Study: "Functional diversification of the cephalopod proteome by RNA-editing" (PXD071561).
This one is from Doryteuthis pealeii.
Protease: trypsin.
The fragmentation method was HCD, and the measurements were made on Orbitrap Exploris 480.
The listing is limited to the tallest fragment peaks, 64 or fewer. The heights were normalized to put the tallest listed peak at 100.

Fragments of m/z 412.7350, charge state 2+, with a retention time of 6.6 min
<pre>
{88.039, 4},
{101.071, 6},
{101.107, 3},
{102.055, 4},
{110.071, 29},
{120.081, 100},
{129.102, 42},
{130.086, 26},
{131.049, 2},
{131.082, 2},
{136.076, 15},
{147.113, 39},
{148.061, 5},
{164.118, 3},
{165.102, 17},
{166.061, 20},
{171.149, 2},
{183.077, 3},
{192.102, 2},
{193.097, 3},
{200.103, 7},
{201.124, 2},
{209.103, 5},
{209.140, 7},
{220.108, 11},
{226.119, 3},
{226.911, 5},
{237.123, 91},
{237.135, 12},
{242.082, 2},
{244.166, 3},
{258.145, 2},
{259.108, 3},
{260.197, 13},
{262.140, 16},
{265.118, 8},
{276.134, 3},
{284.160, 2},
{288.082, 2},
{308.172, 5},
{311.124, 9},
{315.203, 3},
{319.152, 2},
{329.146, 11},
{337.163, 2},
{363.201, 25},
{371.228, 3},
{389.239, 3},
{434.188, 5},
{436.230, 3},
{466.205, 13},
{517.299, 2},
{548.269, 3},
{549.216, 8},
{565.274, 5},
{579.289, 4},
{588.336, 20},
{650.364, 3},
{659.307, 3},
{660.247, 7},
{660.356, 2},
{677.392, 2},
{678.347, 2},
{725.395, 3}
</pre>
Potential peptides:
#1 VHAQELK, 99%
Molecular formula: C36H61N11O11 | Calculated mass: 823.4552 Da | Error: +0.3 ppm | Matched intensity: 41% | Observed mass: 823.455 Da | Termini: one end was not made by the enzyme | Order not fixed by the main ion series: none
Fragment annotation:
imm(Q) 101.071
imm(K) 101.107
imm(E) 102.055
imm(H) 110.071
y1-18 129.102
y1-17 130.086
y1 147.113
a2 209.140
b2 237.135
y2 260.197
b3 308.172
int. AQE 329.146
int. HAQ 337.163
y6^2 363.201
y3-18 371.228
y3 389.239
b4 436.230
int. HAQE 466.205
y4 517.299
b5 565.274
y5 588.336
y6 725.395